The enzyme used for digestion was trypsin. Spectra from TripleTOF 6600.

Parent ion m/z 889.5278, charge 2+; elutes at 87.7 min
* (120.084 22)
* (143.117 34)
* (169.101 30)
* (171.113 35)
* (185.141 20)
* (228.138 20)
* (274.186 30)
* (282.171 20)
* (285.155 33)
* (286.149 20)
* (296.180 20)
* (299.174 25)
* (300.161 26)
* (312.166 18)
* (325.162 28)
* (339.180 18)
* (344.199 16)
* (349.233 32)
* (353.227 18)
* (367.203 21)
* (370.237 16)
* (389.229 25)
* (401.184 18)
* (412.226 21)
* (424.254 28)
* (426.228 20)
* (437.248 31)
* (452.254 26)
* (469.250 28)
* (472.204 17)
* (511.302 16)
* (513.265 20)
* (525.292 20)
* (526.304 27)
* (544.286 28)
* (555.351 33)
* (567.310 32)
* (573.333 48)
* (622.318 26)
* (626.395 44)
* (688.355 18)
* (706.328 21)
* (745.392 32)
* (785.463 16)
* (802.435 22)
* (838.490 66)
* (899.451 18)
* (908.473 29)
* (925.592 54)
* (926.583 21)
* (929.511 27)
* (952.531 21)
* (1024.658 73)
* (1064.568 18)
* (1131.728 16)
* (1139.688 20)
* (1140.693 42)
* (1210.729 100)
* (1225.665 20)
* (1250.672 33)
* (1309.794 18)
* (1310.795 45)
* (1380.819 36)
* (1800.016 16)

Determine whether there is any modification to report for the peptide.
No modification to report.

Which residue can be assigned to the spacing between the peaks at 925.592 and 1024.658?
Delta = 99.066; match: valine (V) (residue mass 99.068).

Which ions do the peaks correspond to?
y2 +VR at 274.186, y5 +PAL at 555.351, y6 +A at 626.395, y9 +SVL at 925.592, y10 +V at 1024.658, y11 +D at 1139.688, y12 +A at 1210.729, y13 +V at 1309.794, y14 +A at 1380.819, b2 +GL at 171.113, b3 +N at 285.155, b5-NH3 at 452.254, a2 at 143.117, NLA internal at 299.174

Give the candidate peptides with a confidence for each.
GLNLAVADVSVLAPALVR - 0.99

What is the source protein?
2-polyprenyl-6-methoxyphenol hydroxylase and related FAD-dependent oxidoreductases (Cgl1077, Q8NRH2), residues 298 to 315.